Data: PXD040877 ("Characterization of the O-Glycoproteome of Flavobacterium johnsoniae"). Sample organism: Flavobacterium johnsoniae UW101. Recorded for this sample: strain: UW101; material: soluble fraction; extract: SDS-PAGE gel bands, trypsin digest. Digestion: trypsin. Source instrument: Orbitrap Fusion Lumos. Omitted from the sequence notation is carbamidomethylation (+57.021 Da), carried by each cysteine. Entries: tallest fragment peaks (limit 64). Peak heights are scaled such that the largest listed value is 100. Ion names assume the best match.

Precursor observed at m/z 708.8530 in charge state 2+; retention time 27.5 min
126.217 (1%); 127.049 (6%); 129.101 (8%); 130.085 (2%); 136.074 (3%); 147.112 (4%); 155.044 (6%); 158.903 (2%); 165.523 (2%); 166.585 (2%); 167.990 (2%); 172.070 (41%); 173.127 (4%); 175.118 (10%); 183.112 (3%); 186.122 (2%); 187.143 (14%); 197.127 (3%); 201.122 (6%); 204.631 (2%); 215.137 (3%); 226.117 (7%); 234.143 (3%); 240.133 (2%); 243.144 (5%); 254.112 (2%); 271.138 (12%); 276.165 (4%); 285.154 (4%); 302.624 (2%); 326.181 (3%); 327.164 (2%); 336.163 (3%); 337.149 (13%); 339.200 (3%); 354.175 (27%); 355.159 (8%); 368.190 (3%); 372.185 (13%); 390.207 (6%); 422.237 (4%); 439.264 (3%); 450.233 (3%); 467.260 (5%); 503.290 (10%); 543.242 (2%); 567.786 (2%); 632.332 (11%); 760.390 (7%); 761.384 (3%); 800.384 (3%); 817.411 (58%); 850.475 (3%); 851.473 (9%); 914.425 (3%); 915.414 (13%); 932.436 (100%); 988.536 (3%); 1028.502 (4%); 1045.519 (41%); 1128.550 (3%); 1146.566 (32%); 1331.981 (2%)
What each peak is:
- y1, 175.12
- y2, 276.17
- y3, 390.21
- y4, 503.29
- y5, 632.33
- y6, 760.39
- y7, 817.41
- y8, 932.44
- y9, 1045.52
- y10, 1146.57
- b2, 172.07
- b3, 271.14
- b4, 372.19
- y7-NH3, 800.38
- y8-NH3, 915.41
- y9-NH3, 1028.50
- y10-H2O, 1128.55
- b2-NH3, 155.04
- b3-NH3, 254.11
- b4-H2O, 354.18
- b4-NH3, 355.16
- b5-H2O, 467.26
- a3, 243.14
- internal VT-CO, 173.13
- internal VT-H2O, 183.11
- internal TI-CO, 187.14
- internal TI-H2O, 197.13
- internal VT, 201.12
- internal TI, 215.14
Sequence: GNVTIN[+0.9840]GQELNTR - high, 99%
Precursor mass error: -6.4 ppm; Share of listed intensity explained: 80%; Backbone bonds with an ion: 11 of 12; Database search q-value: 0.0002; Protein's organism: Flavobacterium johnsoniae; Precursor neutral mass: 1415.691 Da; Order not shown by the fragments: G1-N2